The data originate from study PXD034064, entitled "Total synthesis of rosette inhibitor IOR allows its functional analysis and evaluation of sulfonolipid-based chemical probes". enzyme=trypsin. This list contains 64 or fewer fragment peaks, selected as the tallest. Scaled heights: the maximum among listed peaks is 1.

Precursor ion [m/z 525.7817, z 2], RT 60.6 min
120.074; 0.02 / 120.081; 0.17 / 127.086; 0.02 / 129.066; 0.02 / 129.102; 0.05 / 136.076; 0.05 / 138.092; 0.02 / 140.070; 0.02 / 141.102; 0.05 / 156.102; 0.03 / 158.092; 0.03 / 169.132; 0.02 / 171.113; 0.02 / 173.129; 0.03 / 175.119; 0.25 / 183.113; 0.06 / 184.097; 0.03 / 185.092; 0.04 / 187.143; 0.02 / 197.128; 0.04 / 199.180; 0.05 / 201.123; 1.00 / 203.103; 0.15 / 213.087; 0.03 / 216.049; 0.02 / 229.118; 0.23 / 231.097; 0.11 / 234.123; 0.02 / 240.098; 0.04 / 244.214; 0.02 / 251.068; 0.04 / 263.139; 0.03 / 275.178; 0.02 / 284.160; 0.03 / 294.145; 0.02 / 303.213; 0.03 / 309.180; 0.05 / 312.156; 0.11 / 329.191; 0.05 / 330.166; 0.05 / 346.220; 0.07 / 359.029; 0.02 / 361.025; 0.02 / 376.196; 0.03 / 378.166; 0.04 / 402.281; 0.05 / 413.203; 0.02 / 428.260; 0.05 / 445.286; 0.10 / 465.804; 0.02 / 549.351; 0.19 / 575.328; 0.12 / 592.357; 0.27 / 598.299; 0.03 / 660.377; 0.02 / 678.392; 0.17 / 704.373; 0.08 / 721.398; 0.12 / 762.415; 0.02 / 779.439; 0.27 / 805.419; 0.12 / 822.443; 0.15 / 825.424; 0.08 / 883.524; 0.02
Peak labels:
ion	m/z
y1 +R	175.119
y2 +K[Carbamyl]	346.220
y3 +V	445.286
y4 +F	592.357
y5 +E	721.398
y6 +T	822.443
b2 +DL	229.118
b3 +T	330.166
y1-NH3	158.092
y2-NH3	329.191
y3-NH3	428.260
y4-NH3	575.328
y5-NH3	704.373
y6-NH3	805.419
b3-H2O	312.156
a2	201.123
int(TE-CO)	203.103
int(TE-H2O)	213.087
int(TE)	231.097
int(TEF)	378.166
imm(F)	120.081
Leading candidate: DLTEFVK[Carbamyl]R
Confidence: fairly confident, 90%
Next best: nothing close
Share of listed intensity explained: 64%; Bond coverage: 6 of 7; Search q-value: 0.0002; Protein: Chaperone protein HtpG (htpG, A0A918PSC0); Organism: Echinicola pacifica; Measured neutral mass: 1049.549 Da; Residues whose order the peaks leave open: D1-L2